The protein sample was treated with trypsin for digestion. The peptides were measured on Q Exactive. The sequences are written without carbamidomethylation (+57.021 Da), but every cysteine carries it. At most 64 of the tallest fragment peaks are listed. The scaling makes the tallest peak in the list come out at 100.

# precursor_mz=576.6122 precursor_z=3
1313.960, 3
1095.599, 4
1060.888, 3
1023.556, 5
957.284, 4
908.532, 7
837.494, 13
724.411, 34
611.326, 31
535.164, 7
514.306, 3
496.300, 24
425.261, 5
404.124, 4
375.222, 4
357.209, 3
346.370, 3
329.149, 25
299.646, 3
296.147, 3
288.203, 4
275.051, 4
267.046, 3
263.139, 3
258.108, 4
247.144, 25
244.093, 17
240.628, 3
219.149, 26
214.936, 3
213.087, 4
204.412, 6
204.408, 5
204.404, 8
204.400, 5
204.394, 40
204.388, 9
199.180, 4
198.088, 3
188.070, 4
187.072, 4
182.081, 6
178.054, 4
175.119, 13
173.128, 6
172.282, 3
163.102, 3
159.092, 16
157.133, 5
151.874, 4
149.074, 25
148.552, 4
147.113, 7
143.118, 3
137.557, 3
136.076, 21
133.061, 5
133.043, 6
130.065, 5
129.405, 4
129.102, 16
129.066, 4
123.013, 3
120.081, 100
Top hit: MCDQVADAILDAHLR (prob. 0.99)
Elemental formula: C71H118N22O24S2 | Monoisotopic mass: 1726.8131 Da | Matched intensity: 25% | Bonds covered: 10 of 14 | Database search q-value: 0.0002 | Precursor neutral mass: 1726.815 Da | Residues the ladder does not order: M1-Q4, V5-A6
Marked peaks: 724.411 (y6) | 611.326 (y5) | 496.300 (y4) | 175.119 (y1) | 837.494 (y7) | 908.532 (y8) | 535.164 (b4) | 133.043 (immonium C(cam)) | 1023.556 (y9) | 425.261 (y3) | 258.108 (internal ADA) | 404.124 (internal CDQ) | 288.203 (y2)